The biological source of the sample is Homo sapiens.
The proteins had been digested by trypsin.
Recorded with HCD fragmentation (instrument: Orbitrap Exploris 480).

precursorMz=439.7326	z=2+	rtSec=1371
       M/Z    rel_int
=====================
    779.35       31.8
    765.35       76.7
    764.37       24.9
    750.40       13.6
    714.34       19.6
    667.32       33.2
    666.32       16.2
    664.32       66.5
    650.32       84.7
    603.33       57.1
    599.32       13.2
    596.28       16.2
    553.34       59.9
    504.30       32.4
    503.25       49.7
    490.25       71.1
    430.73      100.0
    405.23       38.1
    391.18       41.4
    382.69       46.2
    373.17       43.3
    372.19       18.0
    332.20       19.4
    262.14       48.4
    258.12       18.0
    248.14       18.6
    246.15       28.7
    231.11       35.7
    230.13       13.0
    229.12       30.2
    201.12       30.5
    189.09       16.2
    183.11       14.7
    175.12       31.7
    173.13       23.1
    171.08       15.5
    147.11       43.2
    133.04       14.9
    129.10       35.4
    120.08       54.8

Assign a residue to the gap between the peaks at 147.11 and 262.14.
The interval measures 115.03 and matches aspartate (D), residue mass 115.03.

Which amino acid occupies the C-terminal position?
The residue is lysine (K).

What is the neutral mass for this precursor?
By the relation M = (m/z − 1.00728) × 2, M is 877.451 Da.

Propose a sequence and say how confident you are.
QFLVEDK (confident, 99%)

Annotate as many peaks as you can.
y1 = 147.11, y2 = 262.14, y3 = 391.18, y4 = 490.25, y5 = 603.33, y6 = 750.40, y1-H2O = 129.10, y3-H2O = 373.17, b2-H2O = 258.12, b3-NH3 = 372.19, b5-H2O = 599.32, b6-H2O = 714.34, a2 = 248.14, parent-H2O++ = 430.73, imm F = 120.08

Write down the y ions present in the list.
y1, y2, y3, y4, y5 and y6.

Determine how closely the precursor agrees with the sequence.
theoretical_mz=439.7345; error=-4.4 ppm.

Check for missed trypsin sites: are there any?
The peptide contains none.

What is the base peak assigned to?
m/z 430.73: parent-H2O++, the whole peptide after loss of water.